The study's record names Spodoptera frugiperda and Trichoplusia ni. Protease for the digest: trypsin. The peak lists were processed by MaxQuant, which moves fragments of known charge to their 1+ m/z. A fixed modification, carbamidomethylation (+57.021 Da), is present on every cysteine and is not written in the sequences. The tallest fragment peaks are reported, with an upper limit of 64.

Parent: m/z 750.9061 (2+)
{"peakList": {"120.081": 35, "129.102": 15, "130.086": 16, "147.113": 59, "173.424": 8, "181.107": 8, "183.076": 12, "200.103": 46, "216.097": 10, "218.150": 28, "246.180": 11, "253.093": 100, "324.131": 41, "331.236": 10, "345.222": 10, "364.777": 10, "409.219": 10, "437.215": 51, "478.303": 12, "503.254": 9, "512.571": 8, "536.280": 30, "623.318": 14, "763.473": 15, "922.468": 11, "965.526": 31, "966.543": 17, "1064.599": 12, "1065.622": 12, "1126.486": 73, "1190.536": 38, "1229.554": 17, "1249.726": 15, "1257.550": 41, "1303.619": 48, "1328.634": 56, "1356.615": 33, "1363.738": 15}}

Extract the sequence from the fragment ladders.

The uncharged mass of the precursor at m/z 750.9061 (2+) is 1499.798 Da.

y fragments, read from the C-terminus, starting with one water and one proton (19.018):
y1 147.113: +128.095 = K
y2 218.150: +71.037 = A
y3 331.236: +113.086 = L/I
y4 478.303: +147.067 = F
y? 763.473: +285.170 = residues not identified by this step
y? 965.526: +202.053 = a gap that may be D + S (this step gives no order)
y? 1064.599: +99.073 = V
y? 1363.738: +299.139 = residues not identified by this step
The gap from the last y ion to the whole peptide (MH+) is 137.07, which corresponds to H

Series: b; read from: N-terminus; start: a proton (1.007):
b2 253.093: +252.086 = a gap that may be D + H (this step gives no order)
b3 324.131: +71.038 = A
b4 437.215: +113.084 = L/I
b5 536.280: +99.065 = V
b6 623.318: +87.038 = S
b? 922.468: +299.150 = a gap that may be L/I + W (this step gives no order)

From b 253.093, y 1363.738 and the neutral mass: 115.02 = D
From b 623.318, y 763.473 and the neutral mass: 115.02 = possibly D
From b 922.468, y 763.473 and the neutral mass: 184.13 = a gap that may be A + L/I (this step gives no order)
From b 922.468, y 478.303 and the neutral mass: 101.04 = T

Putting the steps together: HDALVS[115.02][184.13]TFLAK. This is not a full sequence. Leu and Ile weigh the same, so both are written L.

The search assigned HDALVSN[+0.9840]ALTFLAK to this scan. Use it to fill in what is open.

115.02 Da is N[+0.9840], whose residues add up to 115.027.
184.13 Da is AL, whose residues add up to 184.121.
The whole peptide comes to 1499.798 Da, against 1499.798 measured.

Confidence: 0.99
Explained peaks: 147.11 (y1); 218.15 (y2); 331.24 (y3); 478.30 (y4); 763.47 (y7); 965.53 (y9); 1064.60 (y10); 1363.74 (y13); 253.09 (b2); 324.13 (b3); 437.22 (b4); 536.28 (b5); 623.32 (b6); 922.47 (b9); 129.10 (y1-H2O); 130.09 (y1-NH3); 503.25 (b10-H2O++); 409.22 (a4); 120.08 (imm. F)